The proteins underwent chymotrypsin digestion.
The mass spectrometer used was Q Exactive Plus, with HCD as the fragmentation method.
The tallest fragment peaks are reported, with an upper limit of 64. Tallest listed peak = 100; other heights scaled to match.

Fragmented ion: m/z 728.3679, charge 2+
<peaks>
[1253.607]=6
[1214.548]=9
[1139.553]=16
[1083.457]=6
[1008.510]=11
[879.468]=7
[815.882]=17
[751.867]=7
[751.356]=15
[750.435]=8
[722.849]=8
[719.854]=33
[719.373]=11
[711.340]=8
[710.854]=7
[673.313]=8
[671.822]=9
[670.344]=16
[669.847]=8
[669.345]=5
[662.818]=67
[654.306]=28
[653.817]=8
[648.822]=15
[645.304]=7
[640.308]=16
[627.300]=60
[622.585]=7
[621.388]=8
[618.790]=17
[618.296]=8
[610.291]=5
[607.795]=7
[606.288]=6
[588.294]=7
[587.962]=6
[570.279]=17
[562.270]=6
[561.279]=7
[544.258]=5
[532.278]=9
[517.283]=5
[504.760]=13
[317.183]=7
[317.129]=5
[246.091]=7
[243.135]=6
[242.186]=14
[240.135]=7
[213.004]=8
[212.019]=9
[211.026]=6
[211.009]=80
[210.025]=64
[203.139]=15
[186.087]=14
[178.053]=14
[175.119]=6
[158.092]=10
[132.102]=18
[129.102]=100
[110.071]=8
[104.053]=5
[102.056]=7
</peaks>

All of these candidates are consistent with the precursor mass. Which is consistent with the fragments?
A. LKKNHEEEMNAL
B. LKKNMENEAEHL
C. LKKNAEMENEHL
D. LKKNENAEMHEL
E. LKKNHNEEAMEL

Which one? A, LKKNHEEEMNAL. Series b and y, matched ions: 15 for A, 5 for B, 5 for C, 5 for D and 6 for E.

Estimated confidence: secure, 99%
Ion assignments:
102.056	imm. E
104.053	imm. M
110.071	imm. H
132.102	y(1)
158.092	internal NA-CO
186.087	internal NA
203.139	y(2)
242.186	b(2)
246.091	internal MN
317.129	internal MNA
317.183	y(3)
504.760	b(8)++
561.279	b(9)-H2O++
570.279	b(9)++
618.296	b(10)-H2O++
618.790	b(10)-NH3++
621.388	b(5)
627.300	b(10)++
653.817	b(11)-H2O++
654.306	b(11)-NH3++
662.818	b(11)++
671.822	y(11)++
719.854	parent-NH3++
879.468	b(7)
1008.510	b(8)
1139.553	b(9)
1214.548	y(10)
1253.607	b(10)